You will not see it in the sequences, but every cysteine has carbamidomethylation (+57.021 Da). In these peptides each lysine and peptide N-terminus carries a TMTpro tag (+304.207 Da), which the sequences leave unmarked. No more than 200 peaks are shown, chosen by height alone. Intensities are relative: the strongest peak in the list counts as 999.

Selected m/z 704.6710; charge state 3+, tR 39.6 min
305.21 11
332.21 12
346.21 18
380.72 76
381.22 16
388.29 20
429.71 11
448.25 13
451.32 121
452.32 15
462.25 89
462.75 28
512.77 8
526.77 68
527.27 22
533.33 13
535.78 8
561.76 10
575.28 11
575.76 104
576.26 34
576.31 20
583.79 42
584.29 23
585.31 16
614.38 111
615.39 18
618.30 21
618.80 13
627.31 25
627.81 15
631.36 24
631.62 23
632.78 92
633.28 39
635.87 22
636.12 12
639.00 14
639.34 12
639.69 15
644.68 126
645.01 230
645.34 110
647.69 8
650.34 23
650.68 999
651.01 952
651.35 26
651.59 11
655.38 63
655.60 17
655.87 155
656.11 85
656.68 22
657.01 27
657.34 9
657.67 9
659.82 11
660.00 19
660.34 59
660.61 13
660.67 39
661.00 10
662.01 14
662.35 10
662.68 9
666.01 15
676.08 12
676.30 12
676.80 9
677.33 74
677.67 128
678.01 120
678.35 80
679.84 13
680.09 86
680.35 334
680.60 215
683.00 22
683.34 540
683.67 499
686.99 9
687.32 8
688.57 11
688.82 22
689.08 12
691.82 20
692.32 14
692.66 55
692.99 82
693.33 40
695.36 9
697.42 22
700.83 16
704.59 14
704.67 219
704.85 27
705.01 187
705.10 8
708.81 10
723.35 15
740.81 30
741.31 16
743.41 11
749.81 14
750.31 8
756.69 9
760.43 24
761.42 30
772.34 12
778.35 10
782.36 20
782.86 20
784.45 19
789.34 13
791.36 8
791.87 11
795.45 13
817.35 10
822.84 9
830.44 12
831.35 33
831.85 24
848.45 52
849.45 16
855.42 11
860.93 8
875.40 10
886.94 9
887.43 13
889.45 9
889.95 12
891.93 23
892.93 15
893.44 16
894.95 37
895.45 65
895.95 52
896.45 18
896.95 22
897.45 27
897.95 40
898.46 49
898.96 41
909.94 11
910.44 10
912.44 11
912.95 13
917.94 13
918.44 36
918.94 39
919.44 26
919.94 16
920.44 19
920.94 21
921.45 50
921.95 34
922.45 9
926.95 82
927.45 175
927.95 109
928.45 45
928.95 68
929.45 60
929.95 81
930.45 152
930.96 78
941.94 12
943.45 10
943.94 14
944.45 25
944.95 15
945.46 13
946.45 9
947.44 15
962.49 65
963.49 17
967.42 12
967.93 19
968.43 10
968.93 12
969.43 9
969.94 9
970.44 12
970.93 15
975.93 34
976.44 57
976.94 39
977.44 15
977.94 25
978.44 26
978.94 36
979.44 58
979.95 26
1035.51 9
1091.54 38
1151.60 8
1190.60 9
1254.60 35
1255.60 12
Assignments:
451.32,y1+
614.38,y2+
761.42,y3+
848.45,y4+
962.49,y5+
1091.54,y6+
1254.60,y7+
346.21,b3++
429.71,b4++
575.76,b6++
632.78,b7++
676.30,b8++
749.81,b9++
831.35,b10++
697.42,y3-CH4SO+
743.41,y3-H2O+
784.45,y4-CH4SO+
830.44,y4-H2O+
1190.60,y7-CH4SO+
618.80,y7-H2O++
760.43,b4-H3PO4+
380.72,b4-H3PO4++
462.25,b5-H3PO4++
526.77,b6-H3PO4++
583.79,b7-H3PO4++
627.31,b8-H3PO4++
700.83,b9-H3PO4++
740.81,b9-H2O++
782.36,b10-H3PO4++
822.84,b10-NH3++
683.34,parent-CH4SO+++
704.67,parent+++
305.21,intact tag
381.22,b4-H3PO4++ M+1
452.32,y1+ M+1
462.75,b5-H3PO4++ M+1
527.27,b6-H3PO4++ M+1
576.26,b6++ M+1
584.29,b7-H3PO4++ M+1
615.39,y2+ M+1
627.81,b8-H3PO4++ M+1
633.28,b7++ M+1
676.80,b8++ M+1
683.67,parent-CH4SO+++ M+1
705.01,parent+++ M+1
741.31,b9-H2O++ M+1
750.31,b9++ M+1
782.86,b10-H3PO4++ M+1
831.85,b10++ M+1
849.45,y4+ M+1
963.49,y5+ M+1
1255.60,y7+ M+1
Likeliest peptide: TRES[+79.9663]YENSM[+15.9949]YK, fairly confident; or T[+79.9663]RESYENSM[+15.9949]YK, doubtful
Formula: C75[13C]14H141N18[15N]4O32PS; Calculated mass: 2110.9892 Da; Error: +0.9 ppm; Share of listed intensity explained: 30%; Bonds covered: 8 of 10; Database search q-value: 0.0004; Source protein: DNA polymerase (PF3D7_0411900, Q9U0H1); Residues: 143-153; Organism: Plasmodium falciparum; Precursor neutral mass: 2110.991 Da

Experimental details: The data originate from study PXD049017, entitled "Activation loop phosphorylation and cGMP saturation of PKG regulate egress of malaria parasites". Sampled organism(s): Plasmodium falciparum 3D7. The sample: strain: 3D7; material: schizonts; treatment: compound 2 for 2 h then washout for 15 min; extract: phosphopeptides (SMOAC TiO2 and Fe-NTA), high pH reversed-phase fraction; tmt mix: PKG-GFP control, pkg T695A and pkg T695E lines (rapamycin treated), 3 biological x 2 technical replicates; fraction: 4. The proteins underwent trypsin digestion. Spectra from Orbitrap Eclipse, fragmentation method CID.